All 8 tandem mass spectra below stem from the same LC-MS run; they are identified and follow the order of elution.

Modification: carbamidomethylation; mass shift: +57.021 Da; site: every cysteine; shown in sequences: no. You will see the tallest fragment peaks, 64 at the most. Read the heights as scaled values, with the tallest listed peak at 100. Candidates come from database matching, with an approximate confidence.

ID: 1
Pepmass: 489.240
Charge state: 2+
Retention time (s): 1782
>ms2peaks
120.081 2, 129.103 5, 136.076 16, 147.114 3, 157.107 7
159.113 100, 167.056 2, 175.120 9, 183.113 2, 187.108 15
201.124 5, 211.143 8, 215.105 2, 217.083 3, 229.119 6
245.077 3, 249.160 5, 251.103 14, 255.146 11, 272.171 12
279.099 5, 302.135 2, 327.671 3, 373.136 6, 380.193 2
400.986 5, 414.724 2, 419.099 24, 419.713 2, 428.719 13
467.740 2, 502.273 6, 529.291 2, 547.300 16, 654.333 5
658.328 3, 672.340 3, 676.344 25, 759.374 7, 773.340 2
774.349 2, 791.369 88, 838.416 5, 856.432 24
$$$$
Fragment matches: [(120.081, "imm F"), (157.107, "y1-18"), (159.113, "a2"), (175.120, "y1"), (187.108, "b2"), (217.083, "internal-DE-28"), (245.077, "internal-DE"), (255.146, "y2-17"), (272.171, "y2"), (302.135, "b3"), (373.136, "internal-DEQ"), (529.291, "y4-18"), (547.300, "y4"), (658.328, "y5-18"), (676.344, "y5"), (774.349, "y6-17"), (791.369, "y6")]
Assignment: SVDEQFPR - very high
Modified residues: none | Share of listed intensity explained: 63% | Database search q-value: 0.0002 | Order not fixed by the main ion series: S1-V2, Q5-F6

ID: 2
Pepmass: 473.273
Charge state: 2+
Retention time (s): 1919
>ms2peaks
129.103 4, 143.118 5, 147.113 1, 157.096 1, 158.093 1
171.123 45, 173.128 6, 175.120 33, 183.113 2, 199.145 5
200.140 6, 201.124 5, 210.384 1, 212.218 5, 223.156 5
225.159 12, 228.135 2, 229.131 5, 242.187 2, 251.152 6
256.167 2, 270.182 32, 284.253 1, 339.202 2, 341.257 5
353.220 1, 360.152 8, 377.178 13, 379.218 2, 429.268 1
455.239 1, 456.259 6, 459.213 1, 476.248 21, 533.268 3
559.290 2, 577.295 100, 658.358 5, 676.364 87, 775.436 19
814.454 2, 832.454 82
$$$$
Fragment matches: [(129.103, "internal-GV-28"), (143.118, "a2"), (157.096, "internal-GV"), (158.093, "y1-17"), (173.128, "internal-VT-28"), (175.120, "y1"), (183.113, "internal-VT-18"), (199.145, "internal-VV"), (201.124, "internal-VT"), (242.187, "a3"), (256.167, "internal-GVV"), (270.182, "b3"), (360.152, "y3-17"), (377.178, "y3"), (379.218, "y7-18^2+"), (476.248, "y4"), (559.290, "y5-18"), (577.295, "y5"), (658.358, "y6-18"), (676.364, "y6"), (775.436, "y7"), (832.454, "y8")]
Assignment: IGVVTVSDR - very high
Modified residues: none | Share of listed intensity explained: 79% | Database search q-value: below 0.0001 | Order not fixed by the main ion series: S7-D8

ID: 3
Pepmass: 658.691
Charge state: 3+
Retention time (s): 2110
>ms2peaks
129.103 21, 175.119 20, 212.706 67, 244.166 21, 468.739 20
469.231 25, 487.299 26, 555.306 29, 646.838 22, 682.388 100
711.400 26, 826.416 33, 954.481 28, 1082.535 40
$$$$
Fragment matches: [(175.119, "y1"), (468.739, "y8-18^2+"), (469.231, "y8-17^2+"), (487.299, "y4"), (646.838, "y12^2+"), (682.388, "b6"), (826.416, "y7"), (954.481, "y8"), (1082.535, "y10")]
Assignment: RPVSIEPLGAQDSHAIQR - high
Modified residues: none | Share of listed intensity explained: 66% | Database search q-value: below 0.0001 | Order not fixed by the main ion series: R1-E6, P7-L8, G9-A10, D12-H14, A15-Q17

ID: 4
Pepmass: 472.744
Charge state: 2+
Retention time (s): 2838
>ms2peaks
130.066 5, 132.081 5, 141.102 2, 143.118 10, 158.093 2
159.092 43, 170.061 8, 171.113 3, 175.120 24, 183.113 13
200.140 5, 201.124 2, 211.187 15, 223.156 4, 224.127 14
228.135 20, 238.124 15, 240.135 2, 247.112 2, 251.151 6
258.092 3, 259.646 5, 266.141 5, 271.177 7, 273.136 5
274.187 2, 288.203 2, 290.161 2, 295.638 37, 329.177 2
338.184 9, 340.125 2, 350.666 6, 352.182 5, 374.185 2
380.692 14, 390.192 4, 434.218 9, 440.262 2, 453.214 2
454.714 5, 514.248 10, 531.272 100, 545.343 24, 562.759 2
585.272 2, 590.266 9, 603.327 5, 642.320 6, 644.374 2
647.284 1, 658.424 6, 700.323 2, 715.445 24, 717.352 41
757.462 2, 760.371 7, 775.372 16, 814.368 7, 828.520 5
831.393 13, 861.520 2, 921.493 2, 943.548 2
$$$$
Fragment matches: [(158.093, "y1-17"), (159.092, "imm W"), (175.120, "y1"), (200.140, "a2"), (228.135, "b2"), (258.092, "internal-PC"), (266.141, "y4^2+"), (274.187, "y2"), (350.666, "y5-17^2+"), (434.218, "y3"), (514.248, "y4-17"), (531.272, "y4"), (700.323, "y5-17"), (717.352, "y5"), (814.368, "y6-17"), (831.393, "y6")]
Assignment: LNWPCVR - very high
Modified residues: only the fixed ones | Share of listed intensity explained: 47% | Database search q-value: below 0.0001 | Order not fixed by the main ion series: none
Probable second peptide in the scan: HLSHDLGLASVLR, charge 3, m/z 473.27; its peaks: b2 251.151, y2 288.203, b3 338.184, y5 545.343, b5 590.266, y6 658.424, y7 715.445, b7 760.371

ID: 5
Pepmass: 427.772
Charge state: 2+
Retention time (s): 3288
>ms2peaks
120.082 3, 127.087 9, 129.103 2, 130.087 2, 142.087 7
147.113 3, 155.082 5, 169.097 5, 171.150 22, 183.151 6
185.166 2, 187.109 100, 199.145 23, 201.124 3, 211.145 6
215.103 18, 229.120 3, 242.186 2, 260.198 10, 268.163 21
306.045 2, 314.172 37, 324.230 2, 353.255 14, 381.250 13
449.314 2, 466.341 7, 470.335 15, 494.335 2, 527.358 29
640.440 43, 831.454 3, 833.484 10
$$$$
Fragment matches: [(127.087, "internal-GP-28"), (129.103, "y1-18"), (130.087, "y1-17"), (147.113, "y1"), (155.082, "internal-GP"), (183.151, "internal-PL-28"), (187.109, "a2"), (211.145, "internal-PL"), (215.103, "b2"), (242.186, "y2-18"), (260.198, "y2"), (324.230, "internal-PLL"), (381.250, "internal-LGPL"), (470.335, "y4"), (527.358, "y5"), (640.440, "y6")]
Assignment: DVLGPLLK - very high
Modified residues: none | Share of listed intensity explained: 61% | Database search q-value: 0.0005 | Order not fixed by the main ion series: D1-V2, P5-L6

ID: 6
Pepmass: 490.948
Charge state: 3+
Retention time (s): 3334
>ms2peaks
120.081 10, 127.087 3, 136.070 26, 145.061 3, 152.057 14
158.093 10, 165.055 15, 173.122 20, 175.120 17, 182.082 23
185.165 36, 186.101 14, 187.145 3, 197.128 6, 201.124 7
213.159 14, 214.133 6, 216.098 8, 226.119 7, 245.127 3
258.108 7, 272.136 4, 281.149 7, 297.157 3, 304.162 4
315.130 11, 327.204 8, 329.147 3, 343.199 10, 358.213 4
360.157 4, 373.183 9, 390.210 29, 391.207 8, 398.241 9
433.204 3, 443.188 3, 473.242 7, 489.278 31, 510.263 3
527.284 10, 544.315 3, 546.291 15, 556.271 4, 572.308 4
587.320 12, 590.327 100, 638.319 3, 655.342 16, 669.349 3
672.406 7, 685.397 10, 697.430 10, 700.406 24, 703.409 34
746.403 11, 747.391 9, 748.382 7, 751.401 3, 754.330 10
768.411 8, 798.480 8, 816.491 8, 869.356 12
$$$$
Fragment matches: [(158.093, "y1-17"), (175.120, "y1"), (185.165, "a2"), (201.124, "internal-TV"), (213.159, "b2"), (216.098, "internal-TN"), (258.108, "internal-EQ"), (272.136, "y2-17"), (315.130, "internal-NAE"), (327.204, "b3"), (329.147, "internal-AEQ"), (373.183, "y3-17"), (390.210, "y3"), (398.241, "b4"), (443.188, "internal-NAEQ"), (489.278, "y4"), (510.263, "b5-17"), (527.284, "b5"), (590.327, "y5"), (638.319, "b6-17"), (655.342, "b6"), (685.397, "y6-18"), (703.409, "y6"), (751.401, "b7-17"), (798.480, "y7-18"), (816.491, "y7")]
Assignment: LVNAEQILTVTNR - very high
Modified residues: none | Share of listed intensity explained: 54% | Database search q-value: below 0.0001 | Order not fixed by the main ion series: L1-V2, T11-N12

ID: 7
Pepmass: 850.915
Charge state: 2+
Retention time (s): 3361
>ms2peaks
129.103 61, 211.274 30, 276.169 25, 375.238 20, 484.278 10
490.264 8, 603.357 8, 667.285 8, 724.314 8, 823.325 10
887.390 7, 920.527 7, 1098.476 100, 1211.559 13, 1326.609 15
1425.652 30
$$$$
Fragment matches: [(129.103, "y1-18"), (276.169, "b2"), (375.238, "b3"), (490.264, "b4"), (603.357, "b5"), (667.285, "y5"), (724.314, "y6"), (887.390, "y7"), (1098.476, "y9"), (1211.559, "y10"), (1326.609, "y11"), (1425.652, "b12")]
Assignment: FKVDLPNYGEFDEK - very high
Modified residues: none | Share of listed intensity explained: 84% | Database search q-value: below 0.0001 | Order not fixed by the main ion series: F1-K2, P6-N7, E10-D12, E13-K14

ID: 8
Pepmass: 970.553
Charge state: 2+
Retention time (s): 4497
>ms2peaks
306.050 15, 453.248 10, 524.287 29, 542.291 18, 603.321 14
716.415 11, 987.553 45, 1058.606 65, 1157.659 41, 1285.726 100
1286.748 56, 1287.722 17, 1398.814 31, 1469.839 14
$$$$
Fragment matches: [(453.248, "b6-18"), (524.287, "b7-18"), (542.291, "b7"), (603.321, "y6"), (716.415, "y7"), (987.553, "y10"), (1058.606, "y11"), (1157.659, "y12"), (1285.726, "y14"), (1398.814, "y15"), (1469.839, "y16")]
Assignment: GALTGAAIGAVAGTLLGAAQTR - high
Modified residues: none | Share of listed intensity explained: 81% | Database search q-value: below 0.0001 | Order not fixed by the main ion series: G1-A6, G9-A10, G13-L15, G17-R22

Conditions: Sampled organism(s): Brucella abortus. Cells were washed, sonicated in lysis buffer, then proteins were reduced, alkylated and trypsin-digested in solution. Nano-LC C18, 195 min gradient, Q Exactive HF, data-dependent top-15 HCD, label-free quantification with Proteome Discoverer/SEQUEST. Recorded for this sample: strain: 104-M; material: cells. The enzyme used for digestion was trypsin.